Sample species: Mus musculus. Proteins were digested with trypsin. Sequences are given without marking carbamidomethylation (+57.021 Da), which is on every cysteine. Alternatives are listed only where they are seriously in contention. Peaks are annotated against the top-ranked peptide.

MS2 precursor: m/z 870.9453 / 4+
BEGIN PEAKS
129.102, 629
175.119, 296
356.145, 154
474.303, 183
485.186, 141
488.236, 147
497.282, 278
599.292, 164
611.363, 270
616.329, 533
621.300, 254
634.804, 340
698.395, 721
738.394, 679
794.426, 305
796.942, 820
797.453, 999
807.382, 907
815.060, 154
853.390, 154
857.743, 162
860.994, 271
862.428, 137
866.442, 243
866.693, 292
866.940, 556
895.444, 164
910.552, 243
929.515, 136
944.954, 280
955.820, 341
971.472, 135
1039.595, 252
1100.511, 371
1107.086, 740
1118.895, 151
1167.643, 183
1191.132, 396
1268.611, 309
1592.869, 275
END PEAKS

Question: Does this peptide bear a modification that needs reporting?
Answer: Modifications to report: none.

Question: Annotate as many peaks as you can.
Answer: 175.119 [y1 +R], 474.303 [y4 +TVV], 611.363 [y5 +H], 698.395 [y6 +S], 797.453 [y7 +V], 910.552 [y8 +L], 1039.595 [y9 +E], 1167.643 [y10 +Q], 1592.869 [y14], 796.942 [y14++], 860.994 [y15++ +K], 929.515 [y16++ +H], 1107.086 [y19++ +PEE], 738.394 [y19+++], 1191.132 [y21++ +PA], 794.426 [y21+++], 955.820 [y25+++], 488.236 [b4], 616.329 [b5 +K], 971.472 [b8 +PEE], 1100.511 [b9 +E], 599.292 [b10++ +P], 1268.611 [b11 +A], 634.804 [b11++], 944.954 [b16++], 857.743 [b22+++], 895.444 [b23+++ +L], 866.442 [parent-H2O++++], 866.693 [parent-NH3++++], 356.145 [int. PEE], 485.186 [int. PEEE], 621.300 [int. PEEHK], 866.940 [parent-NH3++++ M+1]

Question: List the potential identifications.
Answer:
1) KTEEKPEEEPAPEEHKPQSLQELVSHTVVR (high)

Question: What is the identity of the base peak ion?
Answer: The ion observed at m/z 797.453 is y7. It represents the last 7 residues (VSHTVVR), charge 1+.

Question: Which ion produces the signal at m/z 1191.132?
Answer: The peak at m/z 1191.132 is y21++: the last 21 residues (PAPEEHKPQSLQELVSHTVVR), charge 2+.

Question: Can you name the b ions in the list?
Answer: b4, b5, b8, b9, b10, b11, b16, b22 and b23.